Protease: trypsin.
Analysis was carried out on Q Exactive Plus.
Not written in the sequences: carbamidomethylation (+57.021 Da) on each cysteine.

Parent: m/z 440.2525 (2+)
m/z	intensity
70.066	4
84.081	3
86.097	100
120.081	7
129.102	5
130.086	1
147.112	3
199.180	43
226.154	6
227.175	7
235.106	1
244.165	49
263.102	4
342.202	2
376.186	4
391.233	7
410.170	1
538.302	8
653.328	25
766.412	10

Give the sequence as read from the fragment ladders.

From precursor m/z 440.2525 and charge 2+, the neutral mass comes to 878.490 Da.

Start at 19.018 (water plus a proton) and follow the y series from the C-terminus:
y1 147.112: +128.094 = K
y2 244.165: +97.053 = P
y3 391.233: +147.068 = F
y4 538.302: +147.069 = F
y5 653.328: +115.026 = D
y6 766.412: +113.084 = L/I
Taking the last y ion from MH+ leaves 113.09 = L/I

b ladder as read from the N-terminus, with a proton (1.007) as the base:
b2 227.175: +226.168 = tentatively L/I + L/I
b3 342.202: +115.027 = D

Peptide matched to the spectrum: LLDFFPK, computed mass 878.490 Da. Telling L from I takes more than these masses.

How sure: 99%
Labelled peaks:
70.066	imm(P)
84.081	imm(K-NH3)
86.097	imm(L/I)
120.081	imm(F)
129.102	y1-H2O
130.086	y1-NH3
147.112	y1
199.180	a2
226.154	y2-H2O
227.175	b2
235.106	DF-CO internal
244.165	y2
263.102	DF internal
342.202	b3
376.186	LDF internal
391.233	y3
410.170	DFF internal
538.302	y4
653.328	y5
766.412	y6